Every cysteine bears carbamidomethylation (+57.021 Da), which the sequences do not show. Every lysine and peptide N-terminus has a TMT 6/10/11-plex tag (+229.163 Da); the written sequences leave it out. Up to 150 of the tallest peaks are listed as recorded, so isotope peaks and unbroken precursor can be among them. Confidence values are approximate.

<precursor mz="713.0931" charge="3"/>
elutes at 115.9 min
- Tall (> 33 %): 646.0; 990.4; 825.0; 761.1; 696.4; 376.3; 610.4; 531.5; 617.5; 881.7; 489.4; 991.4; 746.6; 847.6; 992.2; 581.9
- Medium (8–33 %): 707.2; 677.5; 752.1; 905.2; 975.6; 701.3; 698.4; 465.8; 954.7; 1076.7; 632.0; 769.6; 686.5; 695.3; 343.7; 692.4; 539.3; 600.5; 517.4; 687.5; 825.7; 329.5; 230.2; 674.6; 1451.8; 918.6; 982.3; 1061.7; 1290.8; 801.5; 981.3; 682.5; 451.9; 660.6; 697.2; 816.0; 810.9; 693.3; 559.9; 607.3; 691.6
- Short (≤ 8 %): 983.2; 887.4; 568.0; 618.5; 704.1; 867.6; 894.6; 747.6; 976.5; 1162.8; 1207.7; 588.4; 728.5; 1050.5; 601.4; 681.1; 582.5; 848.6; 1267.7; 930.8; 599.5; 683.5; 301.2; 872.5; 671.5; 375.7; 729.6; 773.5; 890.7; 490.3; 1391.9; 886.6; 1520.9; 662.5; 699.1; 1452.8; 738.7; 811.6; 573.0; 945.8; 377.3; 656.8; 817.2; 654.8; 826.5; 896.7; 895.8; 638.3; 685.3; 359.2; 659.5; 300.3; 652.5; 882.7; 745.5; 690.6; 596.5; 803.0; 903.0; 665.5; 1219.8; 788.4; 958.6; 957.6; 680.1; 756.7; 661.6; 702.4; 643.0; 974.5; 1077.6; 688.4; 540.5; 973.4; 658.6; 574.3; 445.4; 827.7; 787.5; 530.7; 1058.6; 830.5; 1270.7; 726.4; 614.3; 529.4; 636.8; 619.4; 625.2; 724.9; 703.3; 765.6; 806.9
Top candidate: LM[+15.9949]KDISQNFPIK (confidence 95%)
Modified residues: oxidation on M2
Formula: C89[13C]12H168N19[15N]3O25S
Theoretical neutral mass: 2136.2585 Da
Backbone bonds with an ion: 4 of 11
Protein match: UDP-glucose:glycoprotein glucosyltransferase 2 (UGGT2, Q9NYU1)
Location: 331-342
Organism: Homo sapiens
Fragment ions: 376.3: y1, 377.3: y1 M+1, 489.4: y2, 581.9: b6++, 588.4: y8++, 646.0: y9++ or b7++, 707.2: precursor-H2O+++, 847.6: y5 or b3, 881.7: b11++, 975.6: y6, 976.5: y6 M+1, 1162.8: b6, 1290.8: b7 or y9

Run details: Organism: Homo sapiens. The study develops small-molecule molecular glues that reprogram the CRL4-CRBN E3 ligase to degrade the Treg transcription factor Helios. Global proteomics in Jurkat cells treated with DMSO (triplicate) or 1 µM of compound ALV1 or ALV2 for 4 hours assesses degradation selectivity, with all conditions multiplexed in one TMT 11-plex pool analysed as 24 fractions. Experimental condition: run type: fraction series; strain: Jurkat; material: cells; health: T-cell acute lymphoblastic leukemia cell line; time: 4 hours; tmt channels: vehicle (DMSO) x3, ALV1 1 µM, ALV2 1 µM; fraction: 21. Proteolysis: trypsin. Mass spectrometer Orbitrap Fusion Lumos, fragmentation CID. The fragment scans are low resolution (about ±0.5 m/z).